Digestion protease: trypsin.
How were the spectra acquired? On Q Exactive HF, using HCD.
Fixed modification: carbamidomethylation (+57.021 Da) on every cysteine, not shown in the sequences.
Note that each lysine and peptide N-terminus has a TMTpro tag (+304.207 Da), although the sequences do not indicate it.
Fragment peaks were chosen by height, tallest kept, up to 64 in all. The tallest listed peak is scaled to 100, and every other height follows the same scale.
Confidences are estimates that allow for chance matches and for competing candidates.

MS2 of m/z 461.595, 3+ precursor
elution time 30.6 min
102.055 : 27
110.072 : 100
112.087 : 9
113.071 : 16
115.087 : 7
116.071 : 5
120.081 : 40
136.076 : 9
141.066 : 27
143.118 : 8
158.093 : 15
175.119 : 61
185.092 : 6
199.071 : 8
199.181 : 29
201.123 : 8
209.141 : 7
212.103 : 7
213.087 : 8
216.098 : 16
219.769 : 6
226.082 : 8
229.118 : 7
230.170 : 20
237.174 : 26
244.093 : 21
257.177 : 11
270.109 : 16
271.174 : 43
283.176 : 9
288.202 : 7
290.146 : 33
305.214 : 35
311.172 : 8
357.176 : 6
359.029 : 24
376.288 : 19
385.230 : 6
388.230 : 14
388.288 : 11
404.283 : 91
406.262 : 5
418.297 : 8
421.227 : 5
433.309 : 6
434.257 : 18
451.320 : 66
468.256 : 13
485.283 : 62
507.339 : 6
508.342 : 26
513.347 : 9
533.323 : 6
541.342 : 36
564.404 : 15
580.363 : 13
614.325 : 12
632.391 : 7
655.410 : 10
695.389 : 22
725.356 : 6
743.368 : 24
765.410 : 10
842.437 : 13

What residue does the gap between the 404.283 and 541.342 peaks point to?
The distance between the peaks is 137.059, which fits the residue mass of histidine (H), 137.059.

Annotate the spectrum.
y1 +R: 175.12
y4 +GGV: 388.23
y5 +P: 485.28
y6 +E: 614.33
y7 +E: 743.37
y8 +V: 842.44
b1 +V: 404.28
b2 +H: 541.34
b2 2+: 271.17
b4 2+ +VE: 385.23
y1-NH3: 158.09
y5-NH3: 468.26
y7-H2O: 725.36
a1: 376.29
a2: 513.35
internal VE-CO: 201.12
internal PGG: 212.10
internal VE: 229.12
internal PGGV: 311.17
immonium E: 102.06
immonium H: 110.07
immonium R-NH3: 112.09
tag ion: 305.21

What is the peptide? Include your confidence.
VHVEEPGGVR
Match confidence: 99%